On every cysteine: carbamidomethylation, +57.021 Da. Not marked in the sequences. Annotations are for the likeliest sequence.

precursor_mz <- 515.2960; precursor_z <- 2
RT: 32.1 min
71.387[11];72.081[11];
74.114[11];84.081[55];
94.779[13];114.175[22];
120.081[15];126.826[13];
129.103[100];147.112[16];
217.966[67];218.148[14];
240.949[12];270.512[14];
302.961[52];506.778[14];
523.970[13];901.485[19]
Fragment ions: 147.112 -> y1 +K; 218.148 -> y2 +A; 901.485 -> y7; 129.103 -> y1-18; 506.778 -> parent-17(2+); 84.081 -> immonium K-17
Candidate: KWQQLQAK
Chance of being right: 85%
Other candidates: none found
Calculated monoisotopic mass: 1028.5767 Da | Precursor error: +0.7 ppm | Explained intensity: 46% | Backbone bonds with an ion: 3 of 7 | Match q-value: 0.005 | Taxon: Homo sapiens | Residues the ladder does not order: W2-Q6

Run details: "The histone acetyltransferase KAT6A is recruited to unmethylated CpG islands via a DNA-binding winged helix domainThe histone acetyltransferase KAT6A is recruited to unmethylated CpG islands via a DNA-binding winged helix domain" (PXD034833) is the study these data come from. The sample comes from Homo sapiens. Experimental condition: strain: HEK293; material: cells; extract: FLAG immunoprecipitation. Proteolysis was carried out with trypsin. Instrument: Q Exactive HF, HCD.